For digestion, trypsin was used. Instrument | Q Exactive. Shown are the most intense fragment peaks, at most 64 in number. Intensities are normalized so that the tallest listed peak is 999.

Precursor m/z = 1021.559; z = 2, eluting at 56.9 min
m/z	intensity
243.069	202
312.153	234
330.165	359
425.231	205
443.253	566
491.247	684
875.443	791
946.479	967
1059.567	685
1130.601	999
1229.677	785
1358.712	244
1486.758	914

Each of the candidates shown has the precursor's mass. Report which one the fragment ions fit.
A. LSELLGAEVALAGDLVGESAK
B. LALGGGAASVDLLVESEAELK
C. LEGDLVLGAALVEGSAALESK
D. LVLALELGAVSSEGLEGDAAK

Answer: A, LSELLGAEVALAGDLVGESAK. Counting the matched b and y ions gives 10 for A, 0 for B, 0 for C and 0 for D.

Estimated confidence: very high
Ions assigned:
mz,ion
1130.601,y12
946.479,y10
1486.758,y16
875.443,y9
1229.677,y13
1059.567,y11
491.247,y5
443.253,b4
330.165,b3
1358.712,y14
312.153,b3-H2O